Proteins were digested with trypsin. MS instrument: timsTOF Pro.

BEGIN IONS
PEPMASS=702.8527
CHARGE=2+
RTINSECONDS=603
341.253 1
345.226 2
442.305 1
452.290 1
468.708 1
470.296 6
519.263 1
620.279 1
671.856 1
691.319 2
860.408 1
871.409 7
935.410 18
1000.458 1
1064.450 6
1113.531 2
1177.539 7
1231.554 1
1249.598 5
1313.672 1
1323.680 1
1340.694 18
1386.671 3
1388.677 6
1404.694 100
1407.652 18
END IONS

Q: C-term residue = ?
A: Arginine (R).

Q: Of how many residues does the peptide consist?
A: 12 amino acid residues.

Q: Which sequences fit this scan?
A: KVIEPM[+15.9949]AC[+57.0215]DGLR (almost certain, 99%)

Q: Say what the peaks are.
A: parent+ 1404.694, y8+ 935.410, y8-CH4SO+ 871.409, y10+ 1177.539, y9+ 1064.450, b4+ 470.296, y10-CH4SO+ 1113.531, y3+ 345.226, y6+ 691.319, a4+ 442.305, b3+ 341.253, y9-CH4SO+ 1000.458, y5+ 620.279, b4-H2O+ 452.290

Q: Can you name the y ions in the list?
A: y3, y5, y6, y8, y9 and y10.

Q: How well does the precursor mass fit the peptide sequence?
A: Calculated m/z: 702.8523; error: +0.5 ppm.